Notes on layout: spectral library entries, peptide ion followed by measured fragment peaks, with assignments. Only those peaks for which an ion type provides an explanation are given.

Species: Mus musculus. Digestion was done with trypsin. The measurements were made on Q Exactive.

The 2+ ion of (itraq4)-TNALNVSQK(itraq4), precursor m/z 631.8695
[
[145.1080,616] whole tag
[218.1620,231] a_1
[246.1560,218] b_1
[291.2150,999] y_1
[360.2000,221] b_2
[401.2640,68] y_2-H2O
[402.2460,161] y_2-NH3
[403.2420,178] a_3
[419.2730,128] y_2
[431.2370,497] b_3
[506.3060,510] y_3
[516.3290,69] a_4
[544.3210,175] b_4
[605.3750,151] y_4
[623.3550,61] p-NH3^2
[658.3640,271] b_5
[719.4170,211] y_5
[757.4330,58] b_6
[832.5000,156] y_6
[903.5370,74] y_7
[1017.5770,95] y_8
]
Match probability: 99%

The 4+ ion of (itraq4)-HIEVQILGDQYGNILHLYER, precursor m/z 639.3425
[
[101.0710,238] Q immonium
[102.0550,84] E immonium
[110.0710,215] H immonium
[136.0760,241] Y immonium
[145.1090,199] whole tag
[173.0560,103] internal GD
[175.1190,287] y_1
[228.1340,87] internal VQ
[244.0930,100] internal DQ
[251.1500,108] internal LH
[262.6510,123] b_3^2
[282.1680,203] b_1
[301.1140,129] internal GDQ
[304.1610,93] y_2
[312.1850,127] b_4^2
[335.1350,92] internal YGN
[359.1880,79] y_5^2
[376.2150,302] b_5^2
[395.2520,178] b_2
[467.2250,277] y_3
[524.2950,682] b_3
[557.8040,100] y_9^2
[580.3090,386] y_4
[595.3680,70] a_4
[623.3640,641] b_4
[694.3570,71] y_11-H2O^2
[694.8540,121] y_11-NH3^2
[700.3370,75] y_5-NH3
[717.3690,661] y_5
[751.4230,999] b_5
[789.3910,107] y_13^2
[830.4520,583] y_6
[864.5080,201] b_6
[943.5370,174] y_7
[1057.5820,121] y_8
[1114.6010,489] y_9
[1277.6650,208] y_10
]
Match probability: 99%

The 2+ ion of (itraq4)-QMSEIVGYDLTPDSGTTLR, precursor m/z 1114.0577
[
[145.1090,271] whole tag
[175.1190,288] y_1
[245.1730,146] a_1
[271.1750,64] y_2-NH3
[273.1670,514] b_1
[404.2090,198] b_2
[463.2440,80] a_3
[473.2300,124] b_3-H2O
[491.2380,112] b_3
[547.3200,94] y_5
[592.2880,112] a_4
[602.2730,274] b_4-H2O
[620.2830,999] b_4
[634.3510,773] y_6
[733.3660,280] b_5
[829.4100,114] y_8-NH3
[846.4270,159] y_8
[947.4770,86] y_9
[1060.5640,265] y_10
[1395.6820,153] y_13
]
Match probability: 99%

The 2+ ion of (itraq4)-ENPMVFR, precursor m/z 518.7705
[
[120.0810,207] F immonium
[145.1090,999] whole tag
[158.0920,212] y_1-NH3
[175.1190,925] y_1
[246.1560,481] a_1
[274.1520,442] b_1
[305.1610,207] y_2-NH3
[322.1870,129] y_2
[328.1690,184] internal PMV
[343.1430,122] internal NPM
[388.1950,424] b_2
[421.2570,167] y_3
[485.2470,149] b_3
[552.2960,126] y_4
[616.2890,388] b_4
[632.3220,130] y_5-NH3
[649.3490,968] y_5
[715.3580,142] b_5
[746.3660,133] y_6-NH3
[763.3920,804] y_6
]
Match probability: 99%